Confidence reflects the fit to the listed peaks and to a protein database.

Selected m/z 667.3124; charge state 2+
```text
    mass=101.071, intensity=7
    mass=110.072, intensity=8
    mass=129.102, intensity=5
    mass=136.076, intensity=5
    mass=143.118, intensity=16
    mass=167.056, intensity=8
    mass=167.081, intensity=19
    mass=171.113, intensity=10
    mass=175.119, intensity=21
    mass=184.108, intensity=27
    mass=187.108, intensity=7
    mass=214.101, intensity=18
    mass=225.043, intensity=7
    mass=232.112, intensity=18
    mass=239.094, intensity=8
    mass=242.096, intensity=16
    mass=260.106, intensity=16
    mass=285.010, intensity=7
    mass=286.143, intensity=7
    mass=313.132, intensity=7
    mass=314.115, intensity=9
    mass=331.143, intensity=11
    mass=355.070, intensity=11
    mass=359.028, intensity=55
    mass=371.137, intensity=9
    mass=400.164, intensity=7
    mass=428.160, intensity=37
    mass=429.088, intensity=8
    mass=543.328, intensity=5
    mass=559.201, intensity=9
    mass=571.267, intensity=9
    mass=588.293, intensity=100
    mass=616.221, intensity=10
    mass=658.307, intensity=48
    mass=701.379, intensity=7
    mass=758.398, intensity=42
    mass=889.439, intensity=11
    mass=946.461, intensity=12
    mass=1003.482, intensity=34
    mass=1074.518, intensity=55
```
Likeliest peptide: QMAGGMGLPGGMAR
Confidence: secure, 99%
Lower-ranked matches: none found
Chemical formula: C53H92N18O16S3 | Calculated mass: 1332.6101 Da | Precursor mass error: +0.1 ppm | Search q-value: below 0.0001 | Protein match: Signal recognition particle protein (ffh, Q0RDP1) | Location: 429-442 | Precursor neutral mass: 1332.610 Da | Order not fixed by the main ion series: Q1-M2, P9-A13
Peak identities: a1 (101.071), GL-CO internal (143.118), GL internal (171.113), y1 (175.119), a2 (232.112), b2-H2O (242.096), b2 (260.106), b3-H2O (313.132), b3-NH3 (314.115), b3 (331.143), b4-NH3 (371.137), b5-NH3 (428.160), b6-NH3 (559.201), y6-NH3 (571.267), y6 (588.293), b7-NH3 (616.221), precursor-H2O++ (658.307), y7 (701.379), y8 (758.398), y9 (889.439), y10 (946.461), y11 (1003.482), y12 (1074.518)

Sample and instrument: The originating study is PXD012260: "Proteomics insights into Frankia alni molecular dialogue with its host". Organism: Frankia alni ACN14a. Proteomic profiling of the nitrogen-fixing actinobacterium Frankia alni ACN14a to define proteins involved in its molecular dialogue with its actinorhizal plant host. Sample conditions: strain: ACN14a. Proteolysis: trypsin. Instrument: Q Exactive.